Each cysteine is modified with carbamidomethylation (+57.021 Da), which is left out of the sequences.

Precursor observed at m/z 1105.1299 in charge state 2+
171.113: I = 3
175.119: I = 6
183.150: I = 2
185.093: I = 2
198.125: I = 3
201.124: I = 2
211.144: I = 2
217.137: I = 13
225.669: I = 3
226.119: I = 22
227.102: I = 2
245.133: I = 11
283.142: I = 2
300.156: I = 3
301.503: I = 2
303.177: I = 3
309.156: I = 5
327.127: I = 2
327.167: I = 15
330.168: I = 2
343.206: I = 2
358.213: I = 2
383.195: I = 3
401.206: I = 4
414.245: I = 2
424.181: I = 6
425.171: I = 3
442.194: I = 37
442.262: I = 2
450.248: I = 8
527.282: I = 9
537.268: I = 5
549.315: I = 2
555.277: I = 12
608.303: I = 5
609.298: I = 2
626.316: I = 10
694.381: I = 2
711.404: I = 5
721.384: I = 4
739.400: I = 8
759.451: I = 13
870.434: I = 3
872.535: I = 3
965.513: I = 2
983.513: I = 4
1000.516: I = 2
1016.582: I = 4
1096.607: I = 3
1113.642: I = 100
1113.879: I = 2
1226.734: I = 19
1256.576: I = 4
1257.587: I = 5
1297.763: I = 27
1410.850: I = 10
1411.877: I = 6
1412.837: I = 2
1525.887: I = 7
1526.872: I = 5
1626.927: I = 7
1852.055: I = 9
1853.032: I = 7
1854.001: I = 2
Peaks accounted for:
mz,ion
175.119,y1
303.177,y2
450.248,y3
549.315,y4
759.451,y6
872.535,y7
1016.582,y9
1113.642,y10
1226.734,y11
1297.763,y12
1410.850,y13
1525.887,y14
1626.927,y15
1852.055,y17
245.133,b2
358.213,b3
983.513,b9
1096.607,b10
965.513,b9-H2O
217.137,a2
183.150,int. LP-CO
198.125,int. PQ-CO
201.124,int. SL
211.144,int. LP
226.119,int. PQ
300.156,int. DIA
309.156,int. PQT-H2O
327.167,int. PQT
330.168,int. TDI
401.206,int. TDIA
442.194,int. PQTD
555.277,int. PQTDI
626.316,int. PQTDIA
Assignment: MLLPQTDIALPGSLPLVFQR [0.99]
Elemental formula: C102H169N25O27S; Calculated mass: 2208.2340 Da; Mass error: +5.1 ppm; Explained intensity: 77%; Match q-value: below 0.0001; Measured neutral mass: 2208.245 Da

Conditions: The sample originates from Streptomyces peucetius subsp. caesius. Proteins were cut into peptides with trypsin. The instrument was Q Exactive HF, and the fragmentation method was HCD.